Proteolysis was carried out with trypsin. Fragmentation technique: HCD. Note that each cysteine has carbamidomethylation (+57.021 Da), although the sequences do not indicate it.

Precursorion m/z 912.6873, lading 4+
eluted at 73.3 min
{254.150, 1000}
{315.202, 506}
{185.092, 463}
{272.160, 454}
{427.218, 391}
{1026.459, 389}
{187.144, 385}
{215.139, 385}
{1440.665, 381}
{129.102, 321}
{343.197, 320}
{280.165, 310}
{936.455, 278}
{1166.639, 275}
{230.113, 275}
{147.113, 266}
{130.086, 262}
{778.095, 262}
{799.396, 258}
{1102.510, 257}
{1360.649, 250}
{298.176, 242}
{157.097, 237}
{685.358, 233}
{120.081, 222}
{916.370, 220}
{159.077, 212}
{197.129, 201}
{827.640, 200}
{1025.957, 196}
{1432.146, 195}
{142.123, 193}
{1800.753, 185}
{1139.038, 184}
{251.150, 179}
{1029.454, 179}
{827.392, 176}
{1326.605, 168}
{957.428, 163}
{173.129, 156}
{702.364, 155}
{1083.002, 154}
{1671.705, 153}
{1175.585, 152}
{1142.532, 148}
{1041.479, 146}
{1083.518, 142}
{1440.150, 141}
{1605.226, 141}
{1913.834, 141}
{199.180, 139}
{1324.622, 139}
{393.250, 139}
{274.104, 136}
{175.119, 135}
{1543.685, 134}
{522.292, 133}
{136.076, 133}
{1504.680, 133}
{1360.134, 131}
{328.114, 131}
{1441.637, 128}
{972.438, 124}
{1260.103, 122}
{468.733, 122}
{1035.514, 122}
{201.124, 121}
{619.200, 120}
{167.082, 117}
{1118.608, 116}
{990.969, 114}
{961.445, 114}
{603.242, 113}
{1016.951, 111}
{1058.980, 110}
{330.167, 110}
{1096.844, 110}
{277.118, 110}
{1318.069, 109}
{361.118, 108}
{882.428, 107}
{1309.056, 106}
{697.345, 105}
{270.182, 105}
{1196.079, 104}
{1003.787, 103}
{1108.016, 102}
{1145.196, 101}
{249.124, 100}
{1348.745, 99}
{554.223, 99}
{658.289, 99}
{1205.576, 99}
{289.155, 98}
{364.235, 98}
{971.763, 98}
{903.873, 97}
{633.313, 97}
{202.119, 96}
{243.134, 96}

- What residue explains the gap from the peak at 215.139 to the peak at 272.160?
  The interval measures 57.021 and matches glycine (G), residue mass 57.021.

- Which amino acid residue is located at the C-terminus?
  Lysine (K)

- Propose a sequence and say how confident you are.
    ITGAPSLECAEEILLHLEETDENFHNYEFVK (prob. 99%)

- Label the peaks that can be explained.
  b3-H2O: 254.150
a4: 315.202
b3: 272.160
int(PSLE): 427.218
y16²⁺ iso1: 1026.459
a2: 187.144
b2: 215.139
y1-H2O: 129.102
b4: 343.197
int(PSL-H2O): 280.165
y7: 936.455
int(TGA): 230.113
y1: 147.113
y1-NH3: 130.086
y6: 799.396
y27³⁺: 1102.510
int(PSL): 298.176
y5: 685.358
imm(F): 120.081
y3²⁺: 197.129
y16²⁺: 1025.957
y14: 1800.753
y18²⁺: 1139.038
y10: 1326.605
y15²⁺: 957.428
y13: 1671.705
y8: 1083.518
y23²⁺: 1440.150
y15: 1913.834
y21²⁺: 1324.622
y3: 393.250
y4: 522.292
imm(Y): 136.076
y24²⁺: 1504.680
y22²⁺: 1360.134
y11: 1441.637
y20²⁺: 1260.103
y7²⁺: 468.733
y16-H2O²⁺: 1016.951
int(SLE): 330.167
int(ECA): 361.118
y29³⁺: 1145.196
int(NYEF): 554.223
int(PSLECA): 658.289
int(LLH): 364.235

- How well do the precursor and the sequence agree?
  The calculated m/z equals 912.6857; accordingly, the error equals +1.7 ppm.

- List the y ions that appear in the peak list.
  y1, y3, y4, y5, y6, y7, y8, y10, y11, y13, y14, y15, y16, y18, y20, y21, y22, y23, y24, y27 and y29.